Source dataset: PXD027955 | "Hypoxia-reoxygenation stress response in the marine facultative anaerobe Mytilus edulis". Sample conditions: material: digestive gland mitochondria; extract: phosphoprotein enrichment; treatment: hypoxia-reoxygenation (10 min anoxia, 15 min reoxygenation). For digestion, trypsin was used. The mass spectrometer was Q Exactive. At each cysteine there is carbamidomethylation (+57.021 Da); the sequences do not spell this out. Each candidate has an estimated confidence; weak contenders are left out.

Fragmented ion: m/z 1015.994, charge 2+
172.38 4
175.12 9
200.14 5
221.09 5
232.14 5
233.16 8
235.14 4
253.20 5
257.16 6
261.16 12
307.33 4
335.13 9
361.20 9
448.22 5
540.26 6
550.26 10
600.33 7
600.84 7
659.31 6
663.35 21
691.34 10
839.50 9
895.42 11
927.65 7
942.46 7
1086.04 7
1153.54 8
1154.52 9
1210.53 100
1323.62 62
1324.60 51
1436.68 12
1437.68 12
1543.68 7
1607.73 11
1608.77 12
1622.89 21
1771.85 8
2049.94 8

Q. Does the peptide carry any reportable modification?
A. No, none to report.

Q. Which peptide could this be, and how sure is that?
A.
- IFYGNLLGEENCFLWR (prob. 99%)

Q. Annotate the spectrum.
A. 1210.53 y(9), 1323.62 y(10), 1437.68 y(11) isotope, 261.16 b(2), 1436.68 y(11), 1607.73 y(13), 895.42 y(6), 691.34 b(6)-NH3, 335.13 int(YGN), 175.12 y(1), 361.20 y(2), 233.16 a(2), 221.09 int(YG)

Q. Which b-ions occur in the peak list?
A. b2.